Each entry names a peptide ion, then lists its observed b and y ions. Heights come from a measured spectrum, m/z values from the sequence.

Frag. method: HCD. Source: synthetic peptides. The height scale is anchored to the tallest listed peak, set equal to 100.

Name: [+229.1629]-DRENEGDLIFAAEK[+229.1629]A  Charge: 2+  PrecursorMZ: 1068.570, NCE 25
345.197 ... 7 (b1)
447.313 ... 32 (y2)
501.298 ... 5 (b2)
576.355 ... 11 (y3)
630.341 ... 5 (b3)
647.393 ... 19 (y4)
718.430 ... 11 (y5)
845.418 ... 10 (b13^2)
865.498 ... 20 (y6)
873.426 ... 24 (b5)
896.476 ... 100 (y14^2)
978.582 ... 6 (y7)
1024.047 ... 69 (b14^2)
1045.475 ... 92 (b7)
1091.666 ... 92 (y8)
1263.715 ... 21 (y10)
1271.643 ... 14 (b9)
1418.711 ... 8 (b10)
1489.748 ... 7 (b11)
1689.828 ... 12 (b13)

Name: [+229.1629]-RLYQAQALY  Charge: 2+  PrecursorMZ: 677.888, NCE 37
182.081 ... 8 (y1)
295.165 ... 6 (y2)
386.271 ... 5 (b1)
395.742 ... 16 (b4^2)
431.261 ... 15 (b5^2)
495.290 ... 100 (b6^2)
499.355 ... 2 (b2)
530.809 ... 33 (b7^2)
587.351 ... 5 (b8^2)
662.419 ... 8 (b3)
790.477 ... 12 (b4)
861.514 ... 21 (b5)
989.573 ... 26 (b6)
1060.610 ... 18 (b7)

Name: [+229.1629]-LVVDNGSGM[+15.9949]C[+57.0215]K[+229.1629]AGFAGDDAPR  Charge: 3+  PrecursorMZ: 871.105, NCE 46
175.119 ... 60 (y1)
272.172 ... 29 (y2)
343.209 ... 100 (y3)
343.254 ... 84 (b1)
442.323 ... 47 (b2)
458.236 ... 37 (y4)
541.391 ... 13 (b3)
573.263 ... 2 (y5)
630.284 ... 4 (y6)
656.418 ... 26 (b4)
667.357 ... 4 (y11^2)
701.321 ... 4 (y7)
770.461 ... 4 (b5)
827.482 ... 3 (b6)
848.390 ... 2 (y8)
905.411 ... 5 (y9)
971.536 ... 2 (b8)
976.448 ... 4 (y10)

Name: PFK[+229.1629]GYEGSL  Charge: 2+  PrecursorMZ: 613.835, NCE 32
132.102 ... 29 (y1)
219.134 ... 40 (y2)
245.128 ... 26 (b2)
276.155 ... 9 (y3)
330.208 ... 45 (b4^2)
405.198 ... 10 (y4)
411.739 ... 31 (b5^2)
476.260 ... 100 (b6^2)
504.771 ... 42 (b7^2)
548.287 ... 58 (b8^2)
602.386 ... 88 (b3)
659.408 ... 26 (b4)
822.471 ... 48 (b5)
951.514 ... 25 (b6)
982.541 ... 52 (y7)
1008.535 ... 17 (b7)
1129.609 ... 35 (y8)

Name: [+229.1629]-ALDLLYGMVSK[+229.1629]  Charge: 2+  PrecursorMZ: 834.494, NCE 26
301.207 ... 20 (b1)
376.276 ... 25 (y1)
414.291 ... 24 (b2)
463.308 ... 40 (y2)
529.318 ... 100 (b3)
562.376 ... 19 (y3)
642.402 ... 34 (b4)
693.417 ... 13 (y4)
750.438 ... 61 (y5)
755.486 ... 65 (b5)
913.501 ... 66 (y6)
918.550 ... 47 (b6)
975.571 ... 13 (b7)
1026.586 ... 28 (y7)
1106.612 ... 18 (b8)
1139.670 ... 78 (y8)
1205.680 ... 26 (b9)
1254.697 ... 21 (y9)
1292.712 ... 9 (b10)
1367.781 ... 14 (y10)

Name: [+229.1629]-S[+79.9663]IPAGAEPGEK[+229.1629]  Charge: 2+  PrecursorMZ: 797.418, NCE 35
376.276 ... 31 (y1)
397.169 ... 44 (b1)
430.240 ... 1 (y6^2)
510.253 ... 2 (b2)
542.795 ... 5 (y9^2)
562.340 ... 5 (y3)
659.393 ... 100 (y4)
678.343 ... 2 (b4)
735.364 ... 1 (b5)
788.435 ... 10 (y5)
806.401 ... 1 (b6)
859.472 ... 4 (y6)
916.494 ... 10 (y7)
935.444 ... 3 (b7)
987.531 ... 4 (y8)
1084.584 ... 38 (y9)
1197.668 ... 4 (y10)

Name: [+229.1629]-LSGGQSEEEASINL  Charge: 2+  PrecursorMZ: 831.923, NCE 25
246.145 ... 87 (y2)
359.229 ... 23 (y3)
672.388 ... 67 (b5)
759.420 ... 39 (b6)
888.462 ... 100 (b7)
1017.505 ... 57 (b8)
1146.548 ... 56 (b9)
1217.585 ... 69 (b10)
1304.617 ... 66 (b11)
1417.701 ... 57 (b12)

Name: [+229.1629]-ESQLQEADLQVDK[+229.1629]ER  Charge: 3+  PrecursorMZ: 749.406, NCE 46
175.119 ... 44 (y1)
304.162 ... 6 (y2)
331.213 ... 47 (y3^2)
359.213 ... 41 (b1)
388.727 ... 1 (y4^2)
438.261 ... 2 (y5^2)
446.245 ... 37 (b2)
502.290 ... 2 (y6^2)
558.832 ... 10 (y7^2)
574.303 ... 100 (b3)
651.864 ... 1 (y9^2)
661.419 ... 22 (y3)
687.387 ... 36 (b4)
776.446 ... 6 (y4)
815.446 ... 19 (b5)
875.515 ... 6 (y5)
944.489 ... 9 (b6)
1003.573 ... 3 (y6)
1015.526 ... 3 (b7)
1116.657 ... 7 (y7)
1130.553 ... 11 (b8)
1231.684 ... 2 (y8)
1243.637 ... 1 (b9)
1302.721 ... 2 (y9)
1431.764 ... 2 (y10)

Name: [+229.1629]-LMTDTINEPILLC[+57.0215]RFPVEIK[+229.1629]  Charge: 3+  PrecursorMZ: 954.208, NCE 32
343.254 ... 54 (b1)
376.276 ... 40 (y1)
407.765 ... 4 (y5^2)
474.295 ... 31 (b2)
481.300 ... 3 (y6^2)
489.360 ... 34 (y2)
559.350 ... 5 (y7^2)
575.342 ... 16 (b3)
618.402 ... 13 (y3)
639.366 ... 5 (y8^2)
690.369 ... 60 (b4)
695.908 ... 6 (y9^2)
717.471 ... 3 (y4)
752.450 ... 7 (y10^2)
791.417 ... 18 (b5)
814.524 ... 36 (y5)
857.518 ... 100 (y12^2)
904.501 ... 22 (b6)
922.039 ... 12 (y13^2)
950.515 ... 28 (b14^2)
961.592 ... 20 (y6)
979.061 ... 18 (y14^2)
1018.544 ... 9 (b7)
1024.050 ... 10 (b15^2)
1035.603 ... 9 (y15^2)
1086.127 ... 47 (y16^2)
1122.110 ... 4 (b17^2)
1143.640 ... 12 (y17^2)
1147.587 ... 35 (b8)
1186.631 ... 17 (b18^2)
1194.164 ... 21 (y18^2)
1243.173 ... 9 (b19^2)
1259.684 ... 26 (y19^2)
1277.724 ... 3 (y8)
1357.724 ... 5 (b10)

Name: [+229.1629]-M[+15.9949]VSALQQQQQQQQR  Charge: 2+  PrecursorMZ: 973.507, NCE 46
175.119 ... 100 (y1)
303.178 ... 27 (y2)
377.206 ... 40 (b1)
431.236 ... 19 (y3)
476.274 ... 8 (b2)
559.295 ... 20 (y4)
563.306 ... 17 (b3)
634.343 ... 21 (b4)
687.353 ... 19 (y5)
747.427 ... 11 (b5)
815.412 ... 19 (y6)
875.486 ... 6 (b6)
943.470 ... 14 (y7)
1071.529 ... 13 (y8)
1199.588 ... 13 (y9)
1312.672 ... 7 (y10)
1383.709 ... 17 (y11)
1470.741 ... 14 (y12)
1569.809 ... 11 (y13)